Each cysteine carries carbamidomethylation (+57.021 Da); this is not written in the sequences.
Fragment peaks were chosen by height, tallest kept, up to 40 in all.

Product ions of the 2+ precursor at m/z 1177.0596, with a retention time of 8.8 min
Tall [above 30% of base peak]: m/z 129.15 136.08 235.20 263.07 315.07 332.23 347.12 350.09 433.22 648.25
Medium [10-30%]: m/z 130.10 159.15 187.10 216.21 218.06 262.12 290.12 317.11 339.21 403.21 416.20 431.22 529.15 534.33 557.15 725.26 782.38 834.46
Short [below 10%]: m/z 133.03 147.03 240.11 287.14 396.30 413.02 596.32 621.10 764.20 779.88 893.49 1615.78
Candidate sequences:
* YVSVCEGPLKEQEWNTTNAK 99%
Formula: C102H157N27O35S; Calculated monoisotopic mass: 2352.1056 Da; Precursor error: -0.4 ppm; Bond coverage: 11 of 19; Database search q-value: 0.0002; Order taken from the database: Y1-V2, V4-E6, P8-E13
Labelled peaks: y3+ (332.23), a2+ (235.20), b3+ (350.09), b2+ (263.07), y1-H2O+ (129.15), y4+ (433.22), y6+ (648.25), y3-NH3+ (315.07), y5+ (534.33), y7+ (834.46), y2+ (218.06), immonium W (159.15), b4-H2O+ (431.22), y4-NH3+ (416.20), y1+ (147.03), y14+ (1615.78), y13++ (779.88)

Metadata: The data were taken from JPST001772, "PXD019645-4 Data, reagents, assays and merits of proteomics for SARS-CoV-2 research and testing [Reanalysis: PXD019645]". Enzyme: trypsin. Instrument: Orbitrap Fusion Lumos. The fragment scans are low resolution (about ±0.5 m/z).